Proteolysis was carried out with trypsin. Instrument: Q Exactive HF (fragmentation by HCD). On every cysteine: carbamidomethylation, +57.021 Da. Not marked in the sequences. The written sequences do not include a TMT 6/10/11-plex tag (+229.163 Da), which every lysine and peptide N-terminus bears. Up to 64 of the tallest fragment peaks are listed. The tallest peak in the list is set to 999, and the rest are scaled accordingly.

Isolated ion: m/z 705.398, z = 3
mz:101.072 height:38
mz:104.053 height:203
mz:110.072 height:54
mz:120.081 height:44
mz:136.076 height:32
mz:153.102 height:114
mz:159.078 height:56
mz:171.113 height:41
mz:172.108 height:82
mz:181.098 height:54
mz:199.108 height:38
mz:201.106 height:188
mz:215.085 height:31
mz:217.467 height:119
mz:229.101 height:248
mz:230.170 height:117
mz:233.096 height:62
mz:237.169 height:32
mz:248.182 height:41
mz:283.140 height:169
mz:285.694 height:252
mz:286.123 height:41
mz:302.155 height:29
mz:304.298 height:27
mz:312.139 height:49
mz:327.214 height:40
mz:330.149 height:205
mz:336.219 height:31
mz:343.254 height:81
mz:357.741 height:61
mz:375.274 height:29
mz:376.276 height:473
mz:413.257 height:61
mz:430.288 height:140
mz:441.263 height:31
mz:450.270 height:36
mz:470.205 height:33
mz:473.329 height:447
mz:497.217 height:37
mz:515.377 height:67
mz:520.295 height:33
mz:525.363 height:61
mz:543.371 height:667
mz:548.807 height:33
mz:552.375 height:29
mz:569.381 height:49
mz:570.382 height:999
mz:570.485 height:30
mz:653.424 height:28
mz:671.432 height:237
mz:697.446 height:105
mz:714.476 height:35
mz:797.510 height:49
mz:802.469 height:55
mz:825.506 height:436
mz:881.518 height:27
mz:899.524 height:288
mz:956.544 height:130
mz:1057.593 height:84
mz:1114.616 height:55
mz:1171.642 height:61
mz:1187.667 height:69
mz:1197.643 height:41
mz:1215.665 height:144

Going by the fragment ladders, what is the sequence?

The neutral mass is 2113.172 Da for the 3+ precursor at m/z 705.398.

y ions in order from the C-terminus, measured from water plus a proton (19.018):
y1 376.276: +357.258 = K(+229.16)
y2 473.329: +97.053 = P
y3 570.382: +97.053 = P
y4 671.432: +101.050 = T
y5 802.469: +131.037 = M
y6 899.524: +97.055 = P
Gap between the last y ion and the whole peptide (MH+): 1214.66 = a stretch of undetermined residues

Reading from the N-terminal end, the b series starts at a proton (1.007):
b1 343.254: +342.247 = L/I with the terminal +229.16
b2 430.288: +87.034 = S
b3 543.371: +113.083 = L/I
b5 697.446: +154.075 = a gap that may be G + P (this step gives no order)
b6 825.506: +128.060 = Q
b7 956.544: +131.038 = M
b8 1057.593: +101.049 = T
b9 1114.616: +57.023 = G
b10 1215.665: +101.049 = T

Putting the steps together: LSL[gap 154.075]QMTGTPMTPPK. This is not a full sequence. Any L could be I.

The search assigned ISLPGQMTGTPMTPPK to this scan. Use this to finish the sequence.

- PG: calculated 154.074, observed 154.075
The peptide's calculated mass is 2113.168 Da.

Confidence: 99%
Fragment assignments: [(376.28, "y(1)"), (473.33, "y(2)"), (237.17, "y(2)^2"), (570.38, "y(3)"), (285.69, "y(3)^2"), (671.43, "y(4)"), (336.22, "y(4)^2"), (802.47, "y(5)"), (899.52, "y(6)"), (450.27, "y(6)^2"), (343.25, "b(1)"), (430.29, "b(2)"), (543.37, "b(3)"), (697.45, "b(5)"), (825.51, "b(6)"), (956.54, "b(7)"), (1057.59, "b(8)"), (1114.62, "b(9)"), (1215.67, "b(10)"), (552.38, "y(3)-18"), (653.42, "y(4)-18"), (327.21, "y(4)-18^2"), (881.52, "y(6)-18"), (441.26, "y(6)-18^2"), (520.30, "y(8)-18^2"), (525.36, "b(3)-18"), (1197.64, "b(10)-18"), (515.38, "a(3)"), (797.51, "a(6)"), (1187.67, "a(10)"), (159.08, "internal TG"), (171.11, "internal TP-28"), (181.10, "internal TP-18"), (199.11, "internal TP"), (201.11, "internal PM-28"), (215.09, "internal MT-18"), (229.10, "internal PM"), (233.10, "internal MT"), (283.14, "internal PGQ"), (312.14, "internal TPM-18"), (330.15, "internal TPM"), (101.07, "imm Q"), (104.05, "imm M"), (230.17, "cleaved tag")]